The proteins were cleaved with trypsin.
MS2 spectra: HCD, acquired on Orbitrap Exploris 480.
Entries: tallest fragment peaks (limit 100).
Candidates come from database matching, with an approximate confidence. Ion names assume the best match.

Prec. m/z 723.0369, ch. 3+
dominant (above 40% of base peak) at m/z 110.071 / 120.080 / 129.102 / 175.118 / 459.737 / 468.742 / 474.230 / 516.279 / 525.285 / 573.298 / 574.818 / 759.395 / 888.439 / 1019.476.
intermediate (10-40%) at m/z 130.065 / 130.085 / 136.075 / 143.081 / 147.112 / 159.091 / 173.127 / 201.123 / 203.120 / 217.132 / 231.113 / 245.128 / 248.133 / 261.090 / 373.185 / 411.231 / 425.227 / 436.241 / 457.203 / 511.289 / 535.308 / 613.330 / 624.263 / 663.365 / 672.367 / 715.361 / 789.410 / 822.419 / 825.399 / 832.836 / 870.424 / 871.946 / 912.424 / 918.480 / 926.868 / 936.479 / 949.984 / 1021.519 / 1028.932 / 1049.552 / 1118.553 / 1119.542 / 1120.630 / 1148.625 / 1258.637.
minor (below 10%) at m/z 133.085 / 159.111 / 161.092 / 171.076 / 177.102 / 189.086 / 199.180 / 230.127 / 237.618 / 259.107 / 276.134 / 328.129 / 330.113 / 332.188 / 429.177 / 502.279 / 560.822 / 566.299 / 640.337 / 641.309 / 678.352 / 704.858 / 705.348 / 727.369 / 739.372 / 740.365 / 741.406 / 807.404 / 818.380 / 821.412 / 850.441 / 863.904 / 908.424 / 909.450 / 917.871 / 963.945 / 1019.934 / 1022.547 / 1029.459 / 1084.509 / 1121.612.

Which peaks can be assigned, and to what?
y1 +R	175.118
y4 +PSD	474.230
y4(2+)	237.618
y5 +V	573.298
y6 +V	672.367
y7 +S	759.395
y8 +E	888.439
y9 +M	1019.476
y10 +V	1118.553
b4	535.308
b5 +Q	663.365
b5(2+)	332.188
b6(2+) +W	425.227
b7 +S	936.479
b7(2+)	468.742
b8 +L	1049.552
b8(2+)	525.285
b9 +V	1148.625
b9(2+)	574.818
b10(2+) +M	640.337
b11(2+) +E	704.858
y4-17	457.203
y8-18	870.424
b7-18(2+)	459.737
b8-18(2+)	516.279
b9-17(2+)	566.299
b12-18(2+)	739.372
a9	1120.630
internal SL-28	173.127
internal SL	201.123
internal ME	261.090
imm H	110.071
imm W	159.091

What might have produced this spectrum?
LRHQQWSLVMESVVPSDR (prob. 0.99)

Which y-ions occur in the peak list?
y1, y4, y5, y6, y7, y8, y9 and y10.

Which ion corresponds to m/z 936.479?
Peak at m/z 936.479, assigned b7: the first 7 residues (LRHQQWS), charge 1+.

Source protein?
Fibroblast growth factor receptor 3 (FGFR3, P22607), residues 206 to 223.

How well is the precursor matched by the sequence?
The deviation from the calculated m/z of 723.0407 is -5.3 ppm.